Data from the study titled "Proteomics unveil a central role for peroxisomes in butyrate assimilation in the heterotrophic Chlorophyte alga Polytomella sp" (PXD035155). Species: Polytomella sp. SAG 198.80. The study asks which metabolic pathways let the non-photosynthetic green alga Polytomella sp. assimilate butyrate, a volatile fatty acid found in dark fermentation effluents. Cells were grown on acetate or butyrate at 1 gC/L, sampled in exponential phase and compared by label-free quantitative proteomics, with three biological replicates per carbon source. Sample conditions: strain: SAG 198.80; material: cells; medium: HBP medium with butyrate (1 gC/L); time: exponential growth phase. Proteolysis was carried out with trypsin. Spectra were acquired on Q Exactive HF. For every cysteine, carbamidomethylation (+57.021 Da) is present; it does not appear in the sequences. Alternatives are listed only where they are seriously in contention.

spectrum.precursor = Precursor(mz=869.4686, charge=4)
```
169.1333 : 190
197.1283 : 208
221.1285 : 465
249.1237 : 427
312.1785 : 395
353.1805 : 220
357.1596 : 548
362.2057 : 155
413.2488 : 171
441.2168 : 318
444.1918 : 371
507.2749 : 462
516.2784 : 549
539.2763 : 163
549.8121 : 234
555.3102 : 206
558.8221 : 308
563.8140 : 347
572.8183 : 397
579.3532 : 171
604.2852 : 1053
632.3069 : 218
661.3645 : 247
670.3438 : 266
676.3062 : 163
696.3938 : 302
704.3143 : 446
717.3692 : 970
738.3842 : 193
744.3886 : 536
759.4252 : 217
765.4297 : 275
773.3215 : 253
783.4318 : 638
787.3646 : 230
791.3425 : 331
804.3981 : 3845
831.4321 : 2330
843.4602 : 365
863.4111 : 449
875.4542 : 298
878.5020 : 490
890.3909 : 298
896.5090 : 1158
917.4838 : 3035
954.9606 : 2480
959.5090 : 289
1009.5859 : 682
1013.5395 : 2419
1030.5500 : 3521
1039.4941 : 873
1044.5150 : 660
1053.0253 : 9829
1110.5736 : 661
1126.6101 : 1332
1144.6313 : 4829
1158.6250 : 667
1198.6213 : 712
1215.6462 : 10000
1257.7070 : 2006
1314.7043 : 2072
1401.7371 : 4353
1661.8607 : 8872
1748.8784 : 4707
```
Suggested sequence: TFLGNKPSVSLLLPVCSPYSVGQLLSLYEHR
P(correct): 0.99
Elemental formula: C159H252N40O45S; Calculated mass: 3473.8381 Da; Backbone bonds with an ion: 21 of 30
Fragment assignments: 169.1333: PV-CO internal, 197.1283: PV internal, 221.1285: a2, 249.1237: b2, 312.1785: y2, 357.1596: PVC internal, 362.2057: b3, 413.2488: LGNK internal, 441.2168: y3, 444.1918: PVCS internal, 507.2749: b10-H2O 2+, 516.2784: b10 2+, 563.8140: b11-H2O 2+, 572.8183: b11 2+, 604.2852: y4, 661.3645: b6, 717.3692: y5, 787.3646: y6-NH3, 804.3981: y6, 831.4321: y14 2+, 917.4838: y7, 954.9606: y16 2+, 1013.5395: b10-H2O, 1030.5500: y8, 1044.5150: y18-NH3 2+, 1053.0253: y18 2+, 1126.6101: b11-H2O, 1144.6313: b11, 1158.6250: y9, 1198.6213: y10-NH3, 1215.6462: y10, 1257.7070: b12, 1314.7043: y11, 1401.7371: y12, 1661.8607: y14, 1748.8784: y15